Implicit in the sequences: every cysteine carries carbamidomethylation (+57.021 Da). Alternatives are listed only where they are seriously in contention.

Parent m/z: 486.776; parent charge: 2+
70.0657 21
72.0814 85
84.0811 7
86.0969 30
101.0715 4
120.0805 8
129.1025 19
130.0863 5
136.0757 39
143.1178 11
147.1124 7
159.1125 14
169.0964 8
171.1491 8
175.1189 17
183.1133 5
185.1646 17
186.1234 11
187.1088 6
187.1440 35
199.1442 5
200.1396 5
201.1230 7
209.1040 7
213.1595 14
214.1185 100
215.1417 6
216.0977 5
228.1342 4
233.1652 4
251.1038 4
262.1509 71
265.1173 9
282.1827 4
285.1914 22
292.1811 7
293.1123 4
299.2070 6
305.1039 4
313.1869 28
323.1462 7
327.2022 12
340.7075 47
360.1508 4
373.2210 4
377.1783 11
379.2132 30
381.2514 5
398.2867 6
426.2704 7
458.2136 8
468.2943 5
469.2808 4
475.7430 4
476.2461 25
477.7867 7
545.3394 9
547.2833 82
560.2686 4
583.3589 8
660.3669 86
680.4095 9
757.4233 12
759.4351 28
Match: GGVVLAVDSR
Est. probability: 0.99
Modifications: none
Monoisotopic mass: 971.5400 Da
Explained intensity: 59%
Bonds covered: 7 of 9
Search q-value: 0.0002
Source protein: Proteasome subunit beta (PSYICH_LOCUS10432, A0A9P0GI51)
Residues: 80-89
Precursor neutral mass: 971.537 Da
Order not shown by the fragments: G1-V3
Fragment assignments:
70.0657 21 unknown
72.0814 85 imm. V
84.0811 7 unknown
86.0969 30 imm. L/I
101.0715 4 unknown
120.0805 8 unknown
129.1025 19 unknown
130.0863 5 unknown
136.0757 39 unknown
143.1178 11 unknown
147.1124 7 unknown
159.1125 14 unknown
169.0964 8 unknown
171.1491 8 internal-VV-CO
175.1189 17 y1+
183.1133 5 unknown
185.1646 17 internal-VL-CO
186.1234 11 a3+
187.1088 6 unknown
187.1440 35 unknown
199.1442 5 internal-VV
200.1396 5 unknown
201.1230 7 unknown
209.1040 7 unknown
213.1595 14 internal-VL
214.1185 100 b3+
215.1417 6 unknown
216.0977 5 unknown
228.1342 4 unknown
233.1652 4 unknown
251.1038 4 unknown
262.1509 71 y2+
265.1173 9 unknown
282.1827 4 unknown
285.1914 22 a4+
292.1811 7 unknown
293.1123 4 unknown
299.2070 6 unknown
305.1039 4 unknown
313.1869 28 b4+
323.1462 7 unknown
327.2022 12 unknown
340.7075 47 unknown
360.1508 4 y3-NH3+
373.2210 4 unknown
377.1783 11 y3+
379.2132 30 unknown
381.2514 5 unknown
398.2867 6 unknown
426.2704 7 b5+
458.2136 8 unknown
468.2943 5 unknown
469.2808 4 unknown
475.7430 4 unknown
476.2461 25 y4+
477.7867 7 unknown
545.3394 9 unknown
547.2833 82 y5+
560.2686 4 unknown
583.3589 8 unknown
660.3669 86 y6+
680.4095 9 unknown
757.4233 12 unknown
759.4351 28 y7+

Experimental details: The specimen is from Psylliodes chrysocephalus. Experimental condition: material: whole body, adult females (pool of 4). Digestion of the proteins employed trypsin. These are HCD spectra acquired on Q Exactive.